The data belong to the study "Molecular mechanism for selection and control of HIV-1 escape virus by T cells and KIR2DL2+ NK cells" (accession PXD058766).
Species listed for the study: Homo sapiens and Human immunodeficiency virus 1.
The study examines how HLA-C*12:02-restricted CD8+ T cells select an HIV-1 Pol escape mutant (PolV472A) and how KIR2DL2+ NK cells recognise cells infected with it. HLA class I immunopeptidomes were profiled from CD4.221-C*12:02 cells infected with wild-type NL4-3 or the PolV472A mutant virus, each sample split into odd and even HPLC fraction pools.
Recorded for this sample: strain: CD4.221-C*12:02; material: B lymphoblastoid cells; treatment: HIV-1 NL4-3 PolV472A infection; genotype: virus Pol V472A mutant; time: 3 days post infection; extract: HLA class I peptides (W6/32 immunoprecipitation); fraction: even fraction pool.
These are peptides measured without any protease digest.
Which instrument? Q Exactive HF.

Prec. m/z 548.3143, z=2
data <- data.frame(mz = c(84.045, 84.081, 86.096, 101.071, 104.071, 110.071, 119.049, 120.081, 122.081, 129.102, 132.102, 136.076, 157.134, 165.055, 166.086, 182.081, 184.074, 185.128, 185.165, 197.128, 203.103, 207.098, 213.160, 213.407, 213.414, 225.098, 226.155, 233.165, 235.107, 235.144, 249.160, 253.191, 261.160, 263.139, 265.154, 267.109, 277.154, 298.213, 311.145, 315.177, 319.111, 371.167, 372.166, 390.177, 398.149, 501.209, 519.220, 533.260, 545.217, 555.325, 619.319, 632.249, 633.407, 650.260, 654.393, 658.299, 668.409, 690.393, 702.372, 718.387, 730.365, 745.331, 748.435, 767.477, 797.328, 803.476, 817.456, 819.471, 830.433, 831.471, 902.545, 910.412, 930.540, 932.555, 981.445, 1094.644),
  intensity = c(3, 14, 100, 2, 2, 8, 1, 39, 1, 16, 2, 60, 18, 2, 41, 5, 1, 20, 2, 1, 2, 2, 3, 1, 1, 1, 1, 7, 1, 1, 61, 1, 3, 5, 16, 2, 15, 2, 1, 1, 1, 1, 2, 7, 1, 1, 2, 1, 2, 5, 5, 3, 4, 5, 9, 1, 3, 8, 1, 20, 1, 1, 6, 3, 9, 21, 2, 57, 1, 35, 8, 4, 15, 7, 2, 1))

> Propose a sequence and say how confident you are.
YLADRVIVF [99%]

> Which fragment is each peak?
166.086 y1 +F | 265.154 y2 +V | 633.407 y5 +RVI | 748.435 y6 +D | 819.471 y7 +A | 932.555 y8 +L | 277.154 b2 +YL | 619.319 b5 +ADR | 718.387 b6 +V | 831.471 b7 +I | 930.540 b8 +V | 249.160 a2 | 690.393 a6 | 803.476 a7 | 902.545 a8 | 185.165 internal VI-CO | 213.160 internal VI | 86.096 immonium L/I | 120.081 immonium F | 136.076 immonium Y
Further peaks fit a co-eluting peptide: IAIFMEHSF, 2+, precursor 547.77. Ions: 185.128 b2 | 298.213 b3 | 390.177 y3 | 519.220 y4 | 650.260 y5 | 797.328 y6 | 910.412 y7 | 981.445 y8